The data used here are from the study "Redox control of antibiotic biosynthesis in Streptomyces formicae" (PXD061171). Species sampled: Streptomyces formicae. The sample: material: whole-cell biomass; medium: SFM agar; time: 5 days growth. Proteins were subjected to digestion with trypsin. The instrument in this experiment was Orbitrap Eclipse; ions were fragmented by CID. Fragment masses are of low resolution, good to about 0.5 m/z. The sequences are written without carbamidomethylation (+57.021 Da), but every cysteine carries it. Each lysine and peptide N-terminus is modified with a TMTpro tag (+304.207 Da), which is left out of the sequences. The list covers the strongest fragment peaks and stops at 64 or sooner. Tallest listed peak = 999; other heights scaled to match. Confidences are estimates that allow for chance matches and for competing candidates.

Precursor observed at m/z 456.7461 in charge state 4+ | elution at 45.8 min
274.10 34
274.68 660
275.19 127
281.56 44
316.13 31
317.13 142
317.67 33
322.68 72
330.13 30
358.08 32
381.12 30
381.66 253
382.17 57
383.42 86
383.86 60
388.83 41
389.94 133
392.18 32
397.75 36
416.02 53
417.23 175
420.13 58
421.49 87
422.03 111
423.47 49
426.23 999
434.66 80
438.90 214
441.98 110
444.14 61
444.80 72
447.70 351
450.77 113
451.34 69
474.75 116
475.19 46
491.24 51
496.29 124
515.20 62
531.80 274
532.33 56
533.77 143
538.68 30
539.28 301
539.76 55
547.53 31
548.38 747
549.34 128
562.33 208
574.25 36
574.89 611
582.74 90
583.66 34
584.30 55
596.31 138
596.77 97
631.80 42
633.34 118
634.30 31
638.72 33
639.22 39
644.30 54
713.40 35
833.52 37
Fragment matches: 451.34 is y1 +K; 548.38 is y2 +P; 274.68 is y2^2; 438.90 is y5^2 +EAQ; 496.29 is y6^2 +D; 531.80 is y7^2 +A; 596.31 is y8^2 +E; 631.80 is y9^2 +A; 420.13 is b1 +D; 491.24 is b2 +A; 562.33 is b3 +A; 633.34 is b4 +A; 833.52 is b6 +EA; 417.23 is b6^2; 474.75 is b7^2 +D; 539.28 is b8^2 +E; 574.89 is b9^2 +A; 549.34 is y2 isotope; 634.30 is b4 isotope
Putative IDs:
1. DAAAEADEAQPK (prob. 99%)
Elemental formula: C65[13C]14H128N16[15N]4O28
Precursor error: -0.3 ppm
Explained intensity: 49%
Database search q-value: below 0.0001
Organism: Streptomyces formicae
Residues the ladder does not order: none